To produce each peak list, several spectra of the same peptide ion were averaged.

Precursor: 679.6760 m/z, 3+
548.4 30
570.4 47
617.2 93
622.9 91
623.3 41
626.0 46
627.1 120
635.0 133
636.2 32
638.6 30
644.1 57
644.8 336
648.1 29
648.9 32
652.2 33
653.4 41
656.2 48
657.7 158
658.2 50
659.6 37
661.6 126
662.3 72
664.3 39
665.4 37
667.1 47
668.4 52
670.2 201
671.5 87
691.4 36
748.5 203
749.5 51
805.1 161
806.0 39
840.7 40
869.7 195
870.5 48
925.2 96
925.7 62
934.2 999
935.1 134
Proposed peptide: AVEELNIEEANVHEAIEK
Assignment confidence: 0.90
Other contenders: none
PTMs: none
Monoisotopic mass: 2036.0062 Da
Intensity explained: 44%
Protein: AP-1 complex subunit beta-1 (apl2, O43079)
Protein positions: 599-616
Protein's organism: Schizosaccharomyces pombe
Fragment annotation:
548.4 30 unassigned
570.4 47 y10 2+
617.2 93 unassigned
622.9 91 unassigned
623.3 41 unassigned
626.0 46 unassigned
627.1 120 unassigned
635.0 133 y11 2+
636.2 32 unassigned
638.6 30 unassigned
644.1 57 unassigned
644.8 336 unassigned
648.1 29 unassigned
648.9 32 unassigned
652.2 33 unassigned
653.4 41 unassigned
656.2 48 unassigned
657.7 158 unassigned
658.2 50 unassigned
659.6 37 unassigned
661.6 126 unassigned
662.3 72 unassigned
664.3 39 unassigned
665.4 37 unassigned
667.1 47 unassigned
668.4 52 unassigned
670.2 201 unassigned
671.5 87 unassigned
691.4 36 y12 2+
748.5 203 y13 2+
749.5 51 unassigned
805.1 161 y14 2+
806.0 39 unassigned
840.7 40 unassigned
869.7 195 y15 2+
870.5 48 unassigned
925.2 96 y16-H2O 2+
925.7 62 unassigned
934.2 999 y16 2+
935.1 134 unassigned

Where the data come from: The biological material was derived from Schizosaccharomyces pombe. The fragments were produced by CID. Fragment masses are of low resolution, good to about 0.5 m/z.